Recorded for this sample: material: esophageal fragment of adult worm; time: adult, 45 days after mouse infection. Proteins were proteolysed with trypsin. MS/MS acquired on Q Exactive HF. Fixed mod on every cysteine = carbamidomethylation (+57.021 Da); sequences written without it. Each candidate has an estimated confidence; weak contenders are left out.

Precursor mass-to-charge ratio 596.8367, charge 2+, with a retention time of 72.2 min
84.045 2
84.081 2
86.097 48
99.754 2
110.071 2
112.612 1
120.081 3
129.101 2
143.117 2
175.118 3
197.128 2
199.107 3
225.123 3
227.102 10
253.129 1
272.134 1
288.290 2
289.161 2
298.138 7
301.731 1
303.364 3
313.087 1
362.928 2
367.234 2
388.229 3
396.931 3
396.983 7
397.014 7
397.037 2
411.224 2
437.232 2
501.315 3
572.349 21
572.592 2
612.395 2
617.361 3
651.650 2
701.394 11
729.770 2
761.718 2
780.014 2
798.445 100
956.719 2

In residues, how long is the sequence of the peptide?
11 residues long.

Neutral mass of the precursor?
First m/z − 1.00728, then × 2: 1191.659 Da.

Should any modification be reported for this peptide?
Modified: yes (cyclisation to pyroglutamate on the N-terminus).

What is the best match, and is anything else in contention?
1) [-17.0265]-QLGLPEAIVNR - confident, 99%

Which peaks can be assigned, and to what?
y1 at 175.118, y2 at 289.161, y3 at 388.229, y4 at 501.315, y5 at 572.349, y6 at 701.394, y7 at 798.445, b2 at 225.123, y2-NH3 at 272.134, a1 at 84.045, a2 at 197.128, internal-PE-CO at 199.107, internal-PE at 227.102, internal-PEA at 298.138, internal-LPEA at 411.224, L/I immonium at 86.097

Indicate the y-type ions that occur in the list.
y1, y2, y3, y4, y5, y6 and y7.